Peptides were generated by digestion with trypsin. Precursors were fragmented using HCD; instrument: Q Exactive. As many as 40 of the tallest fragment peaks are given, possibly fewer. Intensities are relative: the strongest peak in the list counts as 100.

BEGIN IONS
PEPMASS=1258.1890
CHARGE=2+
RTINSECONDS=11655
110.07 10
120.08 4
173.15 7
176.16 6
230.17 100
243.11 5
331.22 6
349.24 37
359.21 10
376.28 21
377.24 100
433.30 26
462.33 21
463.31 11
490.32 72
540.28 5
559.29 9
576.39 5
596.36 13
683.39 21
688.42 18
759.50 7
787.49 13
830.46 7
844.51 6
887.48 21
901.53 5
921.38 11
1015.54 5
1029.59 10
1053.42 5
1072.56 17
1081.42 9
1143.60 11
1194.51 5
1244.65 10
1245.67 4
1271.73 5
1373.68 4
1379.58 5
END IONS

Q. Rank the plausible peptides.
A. (+229.16)-FLPTVGGQLETAGQGFSYGK(+229.16) (secure, 99%)

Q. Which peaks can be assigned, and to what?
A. 230.17: cleaved tag, 377.24: b1, 490.32: b2, 349.24: a1, 433.30: y2, 462.33: a2, 683.39: y4, 376.28: y1, 887.48: y6, 688.42: b4, 1072.56: y8, 596.36: y3, 787.49: b5, 1143.60: y9, 1029.59: b8, 1244.65: y10, 830.46: y5, 759.50: a5, 844.51: b6, 1271.73: b10, 243.11: int. GGQ, 540.28: int. PTVGGQ, 901.53: b7, 1015.54: y7, 120.08: imm. F, 1373.68: y11

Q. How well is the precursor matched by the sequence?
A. Since the calculated m/z is 1258.1835, the error works out to +4.4 ppm.

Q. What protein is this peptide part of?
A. Myozenin-1 (Myoz1, Q9JK37), residues 90 to 109.